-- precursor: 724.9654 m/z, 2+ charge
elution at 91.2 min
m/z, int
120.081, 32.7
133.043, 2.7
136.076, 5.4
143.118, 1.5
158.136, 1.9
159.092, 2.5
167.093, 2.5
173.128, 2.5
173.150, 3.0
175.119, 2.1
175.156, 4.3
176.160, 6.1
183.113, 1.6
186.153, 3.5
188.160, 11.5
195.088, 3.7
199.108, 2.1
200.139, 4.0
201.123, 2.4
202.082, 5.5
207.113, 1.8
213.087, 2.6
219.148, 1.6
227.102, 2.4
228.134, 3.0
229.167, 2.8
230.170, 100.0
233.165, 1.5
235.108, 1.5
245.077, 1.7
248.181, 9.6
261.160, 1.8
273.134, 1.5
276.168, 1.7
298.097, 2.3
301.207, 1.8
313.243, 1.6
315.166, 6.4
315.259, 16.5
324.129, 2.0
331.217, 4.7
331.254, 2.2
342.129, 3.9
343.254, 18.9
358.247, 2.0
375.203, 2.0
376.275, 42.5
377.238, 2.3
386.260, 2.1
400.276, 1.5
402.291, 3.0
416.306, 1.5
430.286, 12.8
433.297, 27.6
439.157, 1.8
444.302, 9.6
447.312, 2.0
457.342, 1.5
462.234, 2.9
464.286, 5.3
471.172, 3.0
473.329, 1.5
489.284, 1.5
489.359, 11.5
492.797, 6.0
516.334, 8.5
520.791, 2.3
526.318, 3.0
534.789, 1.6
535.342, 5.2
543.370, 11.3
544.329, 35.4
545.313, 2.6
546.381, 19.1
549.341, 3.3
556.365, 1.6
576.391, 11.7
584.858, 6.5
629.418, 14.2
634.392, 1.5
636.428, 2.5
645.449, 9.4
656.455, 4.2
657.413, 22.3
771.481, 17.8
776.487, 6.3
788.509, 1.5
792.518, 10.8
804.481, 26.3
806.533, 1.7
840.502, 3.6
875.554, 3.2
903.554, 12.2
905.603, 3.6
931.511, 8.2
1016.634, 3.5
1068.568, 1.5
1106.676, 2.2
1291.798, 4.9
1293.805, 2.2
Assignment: [TMT6plex]-LSNIFVIGK[TMT6plex] [secure, 99%]
Modifications: a TMT 6/10/11-plex tag on the N-terminus and a TMT 6/10/11-plex tag on K9 | Formula: C63[13C]8H119N13[15N]2O16 | Calculated monoisotopic mass: 1447.9168 Da | Precursor mass error: -0.4 ppm | Share of listed intensity explained: 64% | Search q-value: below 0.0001 | Precursor neutral mass: 1447.916 Da | Order taken from the database: none
Assigned peaks: immonium F = 120.08; int. NI-CO = 200.14; int. SN = 202.08; int. NI = 228.13; tag ion = 230.17; int. IF-CO = 233.17; int. IF = 261.16; int. SNI = 315.17; a1 = 315.26; b1 = 343.25; int. NIF = 375.20; y1 = 376.28; a2 = 402.29; b2 = 430.29; y2 = 433.30; int. SNIF = 462.23; a3 = 516.33; b3-H2O = 526.32; b3 = 544.33; y3 = 546.38; a4 = 629.42; y4 = 645.45; b4 = 657.41; a5 = 776.49; y5 = 792.52; b5 = 804.48; a6 = 875.55; b6 = 903.55; y6 = 905.60; b7 = 1016.63; y8 = 1106.68

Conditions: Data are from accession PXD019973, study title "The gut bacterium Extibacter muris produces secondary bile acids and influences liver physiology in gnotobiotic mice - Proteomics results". The sample under study is from Mus musculus. Experimental condition: material: liver. Proteins were cut into peptides with trypsin. Mass spectrometer: Q Exactive HF.